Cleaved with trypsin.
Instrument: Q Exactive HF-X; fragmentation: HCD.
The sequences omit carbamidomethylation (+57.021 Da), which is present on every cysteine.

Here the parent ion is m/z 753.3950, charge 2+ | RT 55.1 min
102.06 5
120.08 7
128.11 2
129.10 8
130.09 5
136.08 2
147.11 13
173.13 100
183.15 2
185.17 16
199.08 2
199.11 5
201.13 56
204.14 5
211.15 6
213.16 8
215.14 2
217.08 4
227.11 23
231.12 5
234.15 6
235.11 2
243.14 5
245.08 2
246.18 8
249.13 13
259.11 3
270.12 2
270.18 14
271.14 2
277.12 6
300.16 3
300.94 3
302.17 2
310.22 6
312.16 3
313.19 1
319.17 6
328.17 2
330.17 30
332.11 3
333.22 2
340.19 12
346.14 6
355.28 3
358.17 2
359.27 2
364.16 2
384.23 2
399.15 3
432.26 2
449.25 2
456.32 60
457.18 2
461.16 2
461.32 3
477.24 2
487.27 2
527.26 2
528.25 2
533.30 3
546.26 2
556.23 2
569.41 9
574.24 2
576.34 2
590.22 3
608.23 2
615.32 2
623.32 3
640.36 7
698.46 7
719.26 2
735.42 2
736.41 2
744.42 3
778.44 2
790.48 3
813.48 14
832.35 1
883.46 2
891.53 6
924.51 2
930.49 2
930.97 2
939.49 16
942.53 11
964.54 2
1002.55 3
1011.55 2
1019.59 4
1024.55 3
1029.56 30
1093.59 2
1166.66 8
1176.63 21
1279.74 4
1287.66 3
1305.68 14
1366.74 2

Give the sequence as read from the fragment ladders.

Neutral mass 1504.775 Da (precursor m/z 753.3950, 2+).

The y ions, taken from the C-terminus, build up from water plus a proton (19.018):
y1 147.11: +128.09 = K
y2 246.18: +99.07 = V
y3 359.27: +113.09 = L/I
y4 456.32: +97.05 = P
y5 569.41: +113.09 = L/I
y6 698.46: +129.05 = E
y7 813.48: +115.02 = D
y8 942.53: +129.05 = E
y9 1029.56: +87.03 = S
y10 1176.63: +147.07 = F
y11 1305.68: +129.05 = E
How far from the last y ion to MH+? 200.10 = possibly L/I + S, or T + V

From the N-terminus, the b series, with one proton (1.007) as its origin:
b2 201.13: +200.12 = possibly L/I + S, or T + V
b3 330.17: +129.04 = E
b4 477.24: +147.07 = F

These singly charged ions give only part of the sequence: [200.12]EFSEDELPLVK. Any L could be I.

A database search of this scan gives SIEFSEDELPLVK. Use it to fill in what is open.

200.12: SI, 200.116 by calculation
Total: 1504.766 Da calculated, 1504.775 Da from the precursor.

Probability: 90%
Annotated peaks:
147.11	y1
246.18	y2
359.27	y3
456.32	y4
569.41	y5
698.46	y6
813.48	y7
942.53	y8
1029.56	y9
1176.63	y10
1305.68	y11
201.13	b2
330.17	b3
477.24	b4
129.10	y1-H2O
130.09	y1-NH3
924.51	y8-H2O
1011.55	y9-H2O
1287.66	y11-H2O
312.16	b3-H2O
546.26	b5-H2O
173.13	a2
302.17	a3
183.15	internal-LP-CO
185.17	internal-LV-CO
199.08	internal-SE-H2O
211.15	internal-LP
213.16	internal-LV
215.14	internal-IE-CO
217.08	internal-SE
235.11	internal-FS
243.14	internal-IE
245.08	internal-ED
249.13	internal-EF-CO
259.11	internal-EF-H2O
277.12	internal-EF
310.22	internal-PLV
332.11	internal-SED
340.19	internal-ELP
346.14	internal-EFS-H2O
358.17	internal-DEL
364.16	internal-EFS
461.16	internal-SEDE
102.06	immonium E
120.08	immonium F